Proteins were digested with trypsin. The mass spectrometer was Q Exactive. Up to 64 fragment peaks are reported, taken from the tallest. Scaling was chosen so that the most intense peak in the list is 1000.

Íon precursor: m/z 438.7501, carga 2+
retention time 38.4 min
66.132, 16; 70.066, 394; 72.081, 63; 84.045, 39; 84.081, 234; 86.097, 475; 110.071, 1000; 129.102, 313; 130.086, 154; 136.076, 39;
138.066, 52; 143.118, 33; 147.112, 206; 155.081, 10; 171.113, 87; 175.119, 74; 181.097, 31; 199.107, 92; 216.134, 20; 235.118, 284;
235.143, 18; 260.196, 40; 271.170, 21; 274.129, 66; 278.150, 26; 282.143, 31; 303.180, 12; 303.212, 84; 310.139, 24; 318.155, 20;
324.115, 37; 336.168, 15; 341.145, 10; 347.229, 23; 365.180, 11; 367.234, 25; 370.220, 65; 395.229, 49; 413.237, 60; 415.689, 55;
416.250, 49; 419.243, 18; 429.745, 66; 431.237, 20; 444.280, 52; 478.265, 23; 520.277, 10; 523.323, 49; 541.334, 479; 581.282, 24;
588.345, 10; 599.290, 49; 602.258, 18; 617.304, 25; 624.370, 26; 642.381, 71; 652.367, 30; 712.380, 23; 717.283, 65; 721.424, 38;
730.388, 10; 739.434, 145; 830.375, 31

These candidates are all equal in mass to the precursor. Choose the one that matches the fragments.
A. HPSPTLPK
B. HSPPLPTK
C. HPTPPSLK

The answer is C.

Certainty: firm
Labelled peaks:
- y1, 147.112
- y2, 260.196
- y3, 347.229
- y4, 444.280
- y5, 541.334
- y5++, 271.170
- y6, 642.381
- y7, 739.434
- y7++, 370.220
- b2, 235.118
- b3, 336.168
- b6, 617.304
- b7, 730.388
- y1-H2O, 129.102
- y1-NH3, 130.086
- y5-H2O, 523.323
- y6-H2O, 624.370
- y7-H2O, 721.424
- b3-H2O, 318.155
- b6-H2O, 599.290
- b7-H2O, 712.380
- precursor-H2O++, 429.745
- int(PT-CO), 171.113
- int(PT-H2O), 181.097
- int(PT), 199.107
- int(PPS), 282.143
- int(PPSL), 395.229
- immonium P, 70.066
- immonium K-NH3, 84.081
- immonium L/I, 86.097
- immonium H, 110.071